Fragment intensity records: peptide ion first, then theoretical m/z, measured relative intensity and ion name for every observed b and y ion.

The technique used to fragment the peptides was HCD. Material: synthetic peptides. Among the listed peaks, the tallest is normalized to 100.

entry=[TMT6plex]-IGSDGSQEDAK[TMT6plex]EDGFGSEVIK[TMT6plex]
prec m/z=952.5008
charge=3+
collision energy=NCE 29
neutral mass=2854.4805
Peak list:
1) 343.254 42% (b1)
2) 376.276 75% (y1)
3) 400.276 10% (b2)
4) 487.308 9% (b3)
5) 489.360 29% (y2)
6) 588.428 16% (y3)
7) 602.335 69% (b4)
8) 659.356 5% (b5)
9) 717.471 9% (y4)
10) 773.909 14% (b11++)
11) 833.974 9% (y11++)
12) 838.431 20% (b12++)
13) 861.524 18% (y6)
14) 869.493 90% (y12++)
15) 874.447 6% (b7)
16) 895.944 100% (b13++)
17) 924.455 11% (b14++)
18) 927.006 10% (y13++)
19) 997.989 13% (b15++)
20) 1003.489 14% (b8)
21) 1008.593 7% (y7)
22) 1065.614 74% (y8)
23) 1099.073 5% (y16++)
24) 1118.516 68% (b9)
25) 1127.584 63% (y17++)
26) 1134.537 19% (b18++)
27) 1180.641 15% (y9)
28) 1184.071 18% (b19++)
29) 1185.097 7% (y18++)
30) 1189.553 17% (b10)
31) 1240.613 24% (b20++)
32) 1257.124 28% (y20++)
33) 1309.684 16% (y10)

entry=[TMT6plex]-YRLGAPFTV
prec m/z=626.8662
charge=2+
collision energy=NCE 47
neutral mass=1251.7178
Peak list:
1) 118.086 43% (y1)
2) 219.134 77% (y2)
3) 360.224 63% (b4++)
4) 393.234 54% (b1)
5) 395.742 46% (b5++)
6) 444.269 100% (b6++)
7) 463.255 17% (y4)
8) 517.803 11% (b7++)
9) 549.335 29% (b2)
10) 662.419 11% (b3)
11) 719.440 49% (b4)
12) 790.477 46% (b5)
13) 887.530 6% (b6)
14) 1034.599 3% (b7)

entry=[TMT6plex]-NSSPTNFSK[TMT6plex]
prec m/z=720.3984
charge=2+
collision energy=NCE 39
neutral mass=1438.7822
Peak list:
1) 344.213 85% (b1)
2) 376.276 68% (y1)
3) 413.237 6% (y5++)
4) 431.245 75% (b2)
5) 461.763 3% (y6++)
6) 463.308 63% (y2)
7) 518.277 100% (b3)
8) 610.376 39% (y3)
9) 716.378 13% (b5)
10) 724.419 28% (y4)
11) 825.467 13% (y5)
12) 830.421 34% (b6)
13) 922.520 78% (y6)
14) 977.489 17% (b7)
15) 1009.552 22% (y7)
16) 1064.521 9% (b8)
17) 1096.584 22% (y8)

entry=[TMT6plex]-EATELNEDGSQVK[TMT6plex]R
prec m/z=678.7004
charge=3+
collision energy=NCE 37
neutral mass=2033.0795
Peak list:
1) 175.119 16% (y1)
2) 316.226 1% (y3++)
3) 359.213 16% (b1)
4) 380.256 1% (y4++)
5) 423.772 1% (y5++)
6) 430.250 9% (b2)
7) 452.282 100% (y6++)
8) 509.796 11% (y7++)
9) 531.298 9% (b3)
10) 532.377 2% (y2)
11) 574.317 2% (y8++)
12) 631.339 3% (y9++)
13) 631.445 1% (y3)
14) 660.340 31% (b4)
15) 687.881 9% (y10++)
16) 752.402 3% (y11++)
17) 773.424 15% (b5)
18) 802.926 7% (y12++)
19) 838.444 13% (y13++)
20) 887.467 8% (b6)
21) 903.557 7% (y6)
22) 930.491 13% (b13++)
23) 1016.510 4% (b7)
24) 1018.584 3% (y7)
25) 1131.537 19% (b8)
26) 1147.627 2% (y8)
27) 1188.558 1% (b9)
28) 1261.670 3% (y9)
29) 1374.754 2% (y10)

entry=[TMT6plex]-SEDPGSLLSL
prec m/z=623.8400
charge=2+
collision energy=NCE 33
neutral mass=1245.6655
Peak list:
1) 132.102 10% (y1)
2) 219.134 51% (y2)
3) 317.202 2% (b1)
4) 332.218 5% (y3)
5) 446.245 2% (b2)
6) 561.272 62% (b3)
7) 715.346 16% (b5)
8) 802.378 88% (b6)
9) 915.462 100% (b7)
10) 1028.546 24% (b8)
11) 1115.578 2% (b9)

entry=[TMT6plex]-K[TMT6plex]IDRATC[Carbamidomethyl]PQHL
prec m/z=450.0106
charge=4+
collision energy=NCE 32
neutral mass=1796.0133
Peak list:
1) 132.102 6% (y1)
2) 269.161 15% (y2)
3) 294.218 1% (b1++)
4) 324.552 2% (b4+++)
5) 350.760 1% (b2++)
6) 381.913 3% (b6+++)
7) 408.273 6% (b3++)
8) 435.257 19% (b7+++)
9) 467.608 11% (b8+++)
10) 494.272 4% (y4)
11) 510.294 100% (b9+++)
12) 555.980 8% (b10+++)
13) 572.366 1% (b6++)
14) 652.381 4% (b7++)
15) 700.908 1% (b8++)
16) 764.937 17% (b9++)

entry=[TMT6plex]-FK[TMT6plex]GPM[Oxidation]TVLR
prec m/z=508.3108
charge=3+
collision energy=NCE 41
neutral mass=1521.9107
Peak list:
1) 175.119 100% (y1)
2) 288.203 7% (y2)
3) 367.752 15% (b2++)
4) 377.239 17% (b1)
5) 387.271 44% (y3)
6) 396.263 41% (b3++)
7) 444.789 4% (b4++)
8) 488.319 14% (y4)
9) 518.307 9% (b5++)
10) 568.831 9% (b6++)
11) 573.847 3% (y8++)
12) 618.365 1% (b7++)
13) 734.497 1% (b2)
14) 791.518 2% (b3)
15) 1146.687 26% (y8)

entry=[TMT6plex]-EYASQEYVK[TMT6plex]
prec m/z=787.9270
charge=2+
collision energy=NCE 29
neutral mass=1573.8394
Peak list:
1) 359.213 71% (b1)
2) 376.276 100% (y1)
3) 475.344 33% (y2)
4) 522.276 35% (b2)
5) 593.313 53% (b3)
6) 608.824 3% (y8++)
7) 638.407 52% (y3)
8) 680.345 25% (b4)
9) 767.450 35% (y4)
10) 808.404 26% (b5)
11) 895.509 22% (y5)
12) 937.446 60% (b6)
13) 982.541 47% (y6)
14) 1053.578 40% (y7)
15) 1100.510 32% (b7)
16) 1199.578 57% (b8)
17) 1216.641 57% (y8)